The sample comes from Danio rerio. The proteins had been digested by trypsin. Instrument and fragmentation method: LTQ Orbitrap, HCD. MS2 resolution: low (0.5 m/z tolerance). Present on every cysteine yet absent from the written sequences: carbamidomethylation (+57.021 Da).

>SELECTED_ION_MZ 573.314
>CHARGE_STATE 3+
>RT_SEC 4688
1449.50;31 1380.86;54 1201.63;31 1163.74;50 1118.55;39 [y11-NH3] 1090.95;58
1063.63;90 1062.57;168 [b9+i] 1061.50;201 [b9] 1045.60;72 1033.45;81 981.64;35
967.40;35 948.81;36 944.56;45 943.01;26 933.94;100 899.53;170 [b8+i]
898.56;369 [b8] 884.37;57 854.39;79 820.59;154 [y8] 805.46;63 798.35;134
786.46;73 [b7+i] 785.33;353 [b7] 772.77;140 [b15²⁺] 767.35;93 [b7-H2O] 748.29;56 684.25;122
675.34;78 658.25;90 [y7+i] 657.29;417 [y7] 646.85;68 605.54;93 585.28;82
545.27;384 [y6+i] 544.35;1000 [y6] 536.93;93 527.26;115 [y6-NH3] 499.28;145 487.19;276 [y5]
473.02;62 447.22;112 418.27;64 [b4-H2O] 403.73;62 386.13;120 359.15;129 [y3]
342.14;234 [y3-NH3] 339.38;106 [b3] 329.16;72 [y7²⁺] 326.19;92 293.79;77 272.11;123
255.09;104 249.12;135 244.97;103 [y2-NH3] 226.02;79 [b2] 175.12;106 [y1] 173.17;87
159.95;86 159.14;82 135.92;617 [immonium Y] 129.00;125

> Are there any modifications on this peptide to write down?
Modifications to report: none.

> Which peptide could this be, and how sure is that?
KPLPFSDIYIGGAPSR (98%)

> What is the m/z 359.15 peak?
m/z 359.15 is assigned as y3, that is, the last 3 residues (PSR), charge 1+.

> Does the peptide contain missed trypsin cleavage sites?
No missed sites.